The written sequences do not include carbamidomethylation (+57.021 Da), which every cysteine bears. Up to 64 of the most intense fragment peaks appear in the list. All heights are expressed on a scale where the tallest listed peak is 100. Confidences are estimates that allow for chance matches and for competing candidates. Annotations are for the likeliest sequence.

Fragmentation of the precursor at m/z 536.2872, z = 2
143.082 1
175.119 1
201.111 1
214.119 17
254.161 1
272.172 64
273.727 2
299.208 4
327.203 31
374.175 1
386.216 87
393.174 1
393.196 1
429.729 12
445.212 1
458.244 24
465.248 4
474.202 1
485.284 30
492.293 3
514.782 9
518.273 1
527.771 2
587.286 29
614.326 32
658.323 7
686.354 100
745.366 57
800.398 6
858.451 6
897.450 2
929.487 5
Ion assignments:
mz,ion
745.366,y(6)
327.203,b(3)
214.119,b(2)
429.729,y(7) 2+
858.451,y(7)
299.208,a(3)
527.771,prec-NH3 2+
897.450,b(8)
175.119,y(1)
Sequences that fit:
  (carb)-GLLCPAEIR, 25%
  AAAASGGSRAPR, 15%
Measured neutral mass: 1070.560 Da

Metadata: Proteolytic enzyme: trypsin. Acquisition details: instrument LTQ Orbitrap, fragmentation CID.